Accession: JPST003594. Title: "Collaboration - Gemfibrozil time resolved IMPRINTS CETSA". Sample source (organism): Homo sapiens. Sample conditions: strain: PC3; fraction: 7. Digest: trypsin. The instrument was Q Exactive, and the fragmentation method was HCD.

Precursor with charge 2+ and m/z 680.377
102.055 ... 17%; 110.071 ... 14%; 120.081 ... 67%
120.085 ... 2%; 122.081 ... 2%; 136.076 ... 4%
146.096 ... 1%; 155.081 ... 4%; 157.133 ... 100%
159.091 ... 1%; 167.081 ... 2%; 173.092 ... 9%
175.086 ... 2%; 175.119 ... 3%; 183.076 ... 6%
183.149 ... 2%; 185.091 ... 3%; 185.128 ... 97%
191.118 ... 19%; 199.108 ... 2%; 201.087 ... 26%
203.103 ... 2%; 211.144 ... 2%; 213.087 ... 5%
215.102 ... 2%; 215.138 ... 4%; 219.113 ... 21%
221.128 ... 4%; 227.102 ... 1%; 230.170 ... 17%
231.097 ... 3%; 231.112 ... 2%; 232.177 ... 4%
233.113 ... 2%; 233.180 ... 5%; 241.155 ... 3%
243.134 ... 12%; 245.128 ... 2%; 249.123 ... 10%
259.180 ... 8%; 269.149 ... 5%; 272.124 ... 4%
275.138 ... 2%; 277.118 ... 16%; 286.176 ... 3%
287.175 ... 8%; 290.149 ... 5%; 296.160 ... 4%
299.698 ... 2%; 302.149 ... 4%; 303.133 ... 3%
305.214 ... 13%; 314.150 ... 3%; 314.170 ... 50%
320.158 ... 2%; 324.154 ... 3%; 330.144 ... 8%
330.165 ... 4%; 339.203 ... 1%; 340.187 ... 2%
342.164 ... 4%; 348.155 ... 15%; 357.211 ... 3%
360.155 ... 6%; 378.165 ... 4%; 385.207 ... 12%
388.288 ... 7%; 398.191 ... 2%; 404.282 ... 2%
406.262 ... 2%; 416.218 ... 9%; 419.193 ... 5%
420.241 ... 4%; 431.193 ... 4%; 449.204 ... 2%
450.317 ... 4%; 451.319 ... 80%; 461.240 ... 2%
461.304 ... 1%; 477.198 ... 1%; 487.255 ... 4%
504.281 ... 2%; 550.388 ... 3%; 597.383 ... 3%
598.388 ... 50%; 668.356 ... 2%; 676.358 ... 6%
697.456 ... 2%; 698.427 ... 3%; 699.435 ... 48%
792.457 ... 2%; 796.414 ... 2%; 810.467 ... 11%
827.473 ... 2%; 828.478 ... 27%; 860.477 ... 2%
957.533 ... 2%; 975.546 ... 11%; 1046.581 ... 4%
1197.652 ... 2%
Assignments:
| m/z | ion |
|---|---|
| 451.319 | y1 +K(+304.21) |
| 598.388 | y2 +F |
| 699.435 | y3 +T |
| 828.478 | y4 +E |
| 975.546 | y5 +F |
| 1046.581 | y6 +A |
| 185.128 | b2 +AL |
| 314.170 | b3 +E |
| 385.207 | b4 +A |
| 810.467 | y4-H2O |
| 957.533 | y5-H2O |
| 296.160 | b3-H2O |
| 157.133 | a2 |
| 286.176 | a3 |
| 357.211 | a4 |
| 173.092 | internal EA-CO |
| 183.076 | internal EA-H2O |
| 191.118 | internal AF-CO |
| 201.087 | internal EA |
| 203.103 | internal ET-CO |
| 213.087 | internal ET-H2O |
| 215.138 | internal LE-CO |
| 219.113 | internal AF |
| 221.128 | internal TF-CO |
| 231.097 | internal ET |
| 231.112 | internal TF-H2O |
| 243.134 | internal LE |
| 249.123 | internal TF |
| 277.118 | internal FE |
| 330.144 | internal EAF-H2O |
| 348.155 | internal EAF |
| 360.155 | internal FET-H2O |
| 378.165 | internal FET |
| 449.204 | internal AFET |
| 461.240 | internal LEAF |
| 477.198 | internal EAFE |
| 102.055 | imm(E) |
| 120.081 | imm(F) |
| 305.214 | tag ion |
Putative peptide: ALEAFETFK(+304.21) (confidence 0.99)
Monoisotopic mass: 1358.7407 Da; Backbone bonds with an ion: 7 of 8; Protein: Sorbitol dehydrogenase (SORD, Q00796); Neutral mass: 1358.739 Da; Order not shown by the fragments: A1-L2